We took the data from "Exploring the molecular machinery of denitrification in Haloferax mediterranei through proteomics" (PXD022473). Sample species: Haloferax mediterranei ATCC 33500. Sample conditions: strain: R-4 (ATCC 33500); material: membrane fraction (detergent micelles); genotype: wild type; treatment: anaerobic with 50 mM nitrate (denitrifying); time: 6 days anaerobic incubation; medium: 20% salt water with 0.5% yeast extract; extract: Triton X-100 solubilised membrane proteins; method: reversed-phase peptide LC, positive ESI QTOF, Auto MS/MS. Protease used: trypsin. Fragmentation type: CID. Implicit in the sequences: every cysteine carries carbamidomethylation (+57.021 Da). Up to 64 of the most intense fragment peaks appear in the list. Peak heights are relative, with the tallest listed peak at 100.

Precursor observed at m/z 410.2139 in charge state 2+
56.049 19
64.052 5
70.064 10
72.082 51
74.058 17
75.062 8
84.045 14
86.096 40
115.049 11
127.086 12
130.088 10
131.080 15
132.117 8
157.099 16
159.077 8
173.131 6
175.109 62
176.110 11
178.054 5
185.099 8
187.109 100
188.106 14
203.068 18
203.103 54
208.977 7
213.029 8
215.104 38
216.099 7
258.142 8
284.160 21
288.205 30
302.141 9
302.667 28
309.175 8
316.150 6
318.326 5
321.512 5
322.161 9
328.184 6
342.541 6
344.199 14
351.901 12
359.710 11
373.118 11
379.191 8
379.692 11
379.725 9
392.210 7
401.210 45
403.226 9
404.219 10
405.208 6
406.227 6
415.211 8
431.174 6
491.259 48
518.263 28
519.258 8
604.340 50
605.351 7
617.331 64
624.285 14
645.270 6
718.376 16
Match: TTVDDIR
Estimated confidence: 98%
Chemical formula: C33H58N10O14; Calculated mass: 818.4134 Da; Precursor mass error: -0.2 ppm; Explained intensity: 38%; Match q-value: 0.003; Stretches of unproven order: I6-R7
Ion assignments: [(617.33, "y5"), (175.11, "a2"), (203.10, "b2"), (72.08, "imm(V)"), (401.21, "p-H2O 2+"), (86.10, "imm(L/I)"), (288.21, "y2"), (518.26, "y4"), (284.16, "b3-H2O"), (718.38, "y6"), (176.11, "a2 isotope"), (403.23, "y3"), (316.15, "int(TVD)")]